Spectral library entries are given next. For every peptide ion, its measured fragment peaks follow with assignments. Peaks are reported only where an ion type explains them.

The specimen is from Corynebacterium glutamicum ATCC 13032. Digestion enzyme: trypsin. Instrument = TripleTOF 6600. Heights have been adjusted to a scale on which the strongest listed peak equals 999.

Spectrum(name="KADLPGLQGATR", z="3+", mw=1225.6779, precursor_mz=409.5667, mass_to_charge=[101.071, 130.076, 155.082, 158.094, 175.119, 259.141, 276.165, 297.150, 298.143, 315.164, 347.198, 387.196, 404.225, 428.246, 514.275, 515.257, 532.284, 554.331, 564.317, 582.332, 645.360, 685.369, 702.390], intensity=[181, 105, 172, 175, 482, 174, 236, 106, 108, 172, 118, 123, 999, 379, 63, 494, 527, 210, 72, 522, 52, 52, 62], annotation=["immonium Q", "y2-NH3^2", "internal PG", "y1-NH3", "y1", "y2-NH3", "y2", "b3-H2O", "b3-NH3", "b3", "y3", "y4-NH3", "y4", "b4", "y10^2", "y5-NH3", "y5", "a6", "b6-H2O", "b6", "y6", "y7-NH3", "y7"])
Posterior probability: 99%

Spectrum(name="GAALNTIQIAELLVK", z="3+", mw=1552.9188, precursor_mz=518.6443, mass_to_charge=[101.071, 129.066, 130.085, 147.113, 200.104, 246.180, 296.162, 299.168, 311.171, 313.186, 314.171, 329.178, 356.218, 359.264, 427.253, 442.228, 472.348, 511.255, 601.391, 624.330, 672.428, 785.515, 896.549], intensity=[952, 468, 182, 412, 351, 358, 140, 107, 196, 147, 999, 147, 190, 212, 419, 203, 217, 245, 189, 140, 363, 253, 178], annotation=["a2", "b2", "y1-NH3", "y1", "b3", "y2", "internal IAE-H2O", "internal ALN", "internal LNT-H2O", "b4", "internal IAE", "internal LNT", "internal ELL", "y3", "internal IAEL", "internal QIAE", "y4", "b6-NH3", "y5", "b7-NH3", "y6", "y7", "y8-NH3"])
Posterior probability: 99%

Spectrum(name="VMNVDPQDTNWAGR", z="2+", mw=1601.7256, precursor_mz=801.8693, mass_to_charge=[104.056, 203.122, 231.117, 328.133, 341.144, 345.157, 401.190, 473.212, 603.301, 686.325, 687.332, 704.351, 819.376, 947.424, 1000.433, 1027.472, 1044.493, 1141.493], intensity=[148, 582, 148, 111, 296, 148, 74, 74, 121, 74, 74, 306, 296, 74, 65, 259, 999, 84], annotation=["immonium M", "a2", "b2", "b3-NH3", "internal DPQ", "b3", "y7-H2O^2", "internal TNWA", "y5", "y6-H2O", "y6-NH3", "y6", "y7", "y8", "b9", "y9-NH3", "y9", "y10-H2O"])
Posterior probability: 99%

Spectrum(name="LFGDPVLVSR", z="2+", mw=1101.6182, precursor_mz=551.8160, mass_to_charge=[120.081, 175.122, 233.167, 361.217, 474.306, 573.385, 670.424, 842.482], intensity=[915, 299, 299, 101, 269, 102, 999, 236], annotation=["immonium F", "y1", "a2", "y3", "y4", "y5", "y6", "y8"])
Posterior probability: 99%